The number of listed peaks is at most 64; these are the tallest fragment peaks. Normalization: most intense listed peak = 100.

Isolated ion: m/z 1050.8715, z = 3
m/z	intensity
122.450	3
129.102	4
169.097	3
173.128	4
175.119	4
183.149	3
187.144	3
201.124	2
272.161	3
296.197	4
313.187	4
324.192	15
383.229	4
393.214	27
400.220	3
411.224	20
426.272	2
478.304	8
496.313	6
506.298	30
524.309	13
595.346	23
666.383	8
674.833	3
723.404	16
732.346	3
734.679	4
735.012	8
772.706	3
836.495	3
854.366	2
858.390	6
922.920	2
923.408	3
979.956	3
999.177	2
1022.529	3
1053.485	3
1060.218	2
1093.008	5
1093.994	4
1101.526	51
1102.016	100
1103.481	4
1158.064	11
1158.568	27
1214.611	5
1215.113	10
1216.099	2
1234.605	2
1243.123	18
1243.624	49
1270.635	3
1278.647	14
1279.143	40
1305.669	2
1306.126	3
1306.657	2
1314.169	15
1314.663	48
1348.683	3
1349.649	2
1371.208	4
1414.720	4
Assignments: 175.119 y1+ +R, 674.833 y12++, 732.346 y13++ +D, 858.390 y15++ +HD, 922.920 y16++ +E, 1101.526 y19++ +PFL, 1158.064 y20++ +I, 1214.611 y21++ +L, 1243.123 y22++ +G, 324.192 b3+ +(-17.03)-QLV, 411.224 b4+ +S, 524.309 b5+ +I, 595.346 b6+ +A, 666.383 b7+ +A, 723.404 b8+ +G, 836.495 b9+ +L, 1093.008 y19-NH3++, 1234.605 y22-NH3++, 393.214 b4-H2O+, 506.298 b5-H2O+, 296.197 a3+, 383.229 a4+, 496.313 a5+, 173.128 int SI-CO, 201.124 int SI, 272.161 int SIA, 313.187 int IAAG, 1158.568 y20++ M+1, 1215.113 y21++ M+1, 1243.624 y22++ M+1
Peptide: (-17.03)-QLVSIAAGLIPFLEHDDANRALMGSNMQR (prob. 0.90)
Chemical formula: C136H220N40O42S2; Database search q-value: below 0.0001; Protein match: DNA-directed RNA polymerase subunit beta (rpoB, B2UQY2); Position in protein: 593-621; Protein's organism: Akkermansia muciniphila; Residues whose order the peaks leave open: Q1-V3, P11-L13, H15-D16, A18-Q28

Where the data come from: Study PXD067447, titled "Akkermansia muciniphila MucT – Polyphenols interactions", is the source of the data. Taxonomy: Akkermansia muciniphila ATCC BAA-835. The sample: strain: MucT (ATCC BAA-835); material: cells; medium: basal medium; treatment: vehicle control; time: 21 h. Digested with trypsin. MS2 spectra: HCD, acquired on Orbitrap Exploris 480.